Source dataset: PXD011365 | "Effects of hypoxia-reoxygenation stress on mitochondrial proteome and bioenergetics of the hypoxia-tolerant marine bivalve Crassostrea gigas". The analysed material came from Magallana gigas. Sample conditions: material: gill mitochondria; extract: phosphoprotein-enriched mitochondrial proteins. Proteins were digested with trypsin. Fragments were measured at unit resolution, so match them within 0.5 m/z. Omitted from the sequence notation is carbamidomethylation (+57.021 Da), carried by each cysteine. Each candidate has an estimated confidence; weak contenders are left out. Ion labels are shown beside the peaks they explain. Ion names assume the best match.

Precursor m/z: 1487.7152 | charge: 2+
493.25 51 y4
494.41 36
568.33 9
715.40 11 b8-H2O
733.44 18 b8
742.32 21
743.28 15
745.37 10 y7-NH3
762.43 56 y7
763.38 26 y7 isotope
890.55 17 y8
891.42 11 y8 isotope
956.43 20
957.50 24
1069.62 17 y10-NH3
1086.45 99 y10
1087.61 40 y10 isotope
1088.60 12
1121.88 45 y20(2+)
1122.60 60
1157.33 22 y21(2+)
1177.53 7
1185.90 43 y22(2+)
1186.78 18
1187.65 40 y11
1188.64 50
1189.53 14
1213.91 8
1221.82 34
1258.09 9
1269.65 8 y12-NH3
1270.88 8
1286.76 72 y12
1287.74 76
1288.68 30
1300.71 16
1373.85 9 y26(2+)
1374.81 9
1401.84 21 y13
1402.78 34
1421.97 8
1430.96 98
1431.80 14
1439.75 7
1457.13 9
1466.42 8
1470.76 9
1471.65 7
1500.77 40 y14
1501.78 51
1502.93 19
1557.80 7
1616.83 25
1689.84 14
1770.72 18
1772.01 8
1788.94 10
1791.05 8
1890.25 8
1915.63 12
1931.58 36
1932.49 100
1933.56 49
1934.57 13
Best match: DIFSAAGAPVDWEDVDVTPVKGPDGNFR (0.90)
Monoisotopic mass: 2973.4145 Da; Precursor mass error: +0.5 ppm; Intensity explained: 38%; Bonds covered: 12 of 27; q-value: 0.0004; Precursor neutral mass: 2973.416 Da